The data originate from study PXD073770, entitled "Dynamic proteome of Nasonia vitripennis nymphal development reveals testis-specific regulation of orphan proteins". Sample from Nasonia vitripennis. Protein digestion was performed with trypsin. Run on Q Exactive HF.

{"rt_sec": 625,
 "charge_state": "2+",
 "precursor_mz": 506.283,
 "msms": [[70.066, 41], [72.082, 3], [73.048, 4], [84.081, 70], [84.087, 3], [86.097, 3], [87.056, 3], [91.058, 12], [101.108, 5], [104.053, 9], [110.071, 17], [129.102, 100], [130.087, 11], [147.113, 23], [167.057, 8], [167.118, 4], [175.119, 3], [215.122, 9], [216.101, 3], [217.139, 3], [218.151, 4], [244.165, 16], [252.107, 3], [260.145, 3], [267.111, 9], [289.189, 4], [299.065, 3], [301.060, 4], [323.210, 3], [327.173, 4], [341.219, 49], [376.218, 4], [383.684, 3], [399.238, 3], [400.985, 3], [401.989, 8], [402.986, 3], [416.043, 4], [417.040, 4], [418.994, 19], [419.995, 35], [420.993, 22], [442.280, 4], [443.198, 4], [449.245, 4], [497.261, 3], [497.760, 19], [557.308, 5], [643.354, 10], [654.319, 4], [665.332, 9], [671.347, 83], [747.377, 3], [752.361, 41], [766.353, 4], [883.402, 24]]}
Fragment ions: y1-H2O+ 129.102 | b6+ 671.347 | Imm-K-NH3 84.081 | y3+ 341.219 | Imm-P 70.066 | y1+ 147.113 | precursor-NH3++ 497.760 | y2+ 244.165 | y1-NH3+ 130.087 | a6+ 643.354 | Imm-K 101.108 | b5+ 557.308 | b6-NH3+ 654.319 | b6-H2O++ 327.173 | Imm-N 87.056 | Imm-L/I 86.097 | y3-H2O+ 323.210 | b3+ 399.238
Assignment: RLEASNPPK
Confidence: very high
Elemental formula: C43H74N14O14 | Theoretical neutral mass: 1010.5509 Da | Explained intensity: 59% | Backbone bonds with an ion: 5 of 8
Probable co-eluting peptide: KMSSAMSAAK, 2+, precursor 506.25. Ions: y2+ 218.151 | b2+ 260.145 | y3+ 289.189 | y4+ 376.218 | y7+ 665.332 | y8+ 752.361 | y9+ 883.402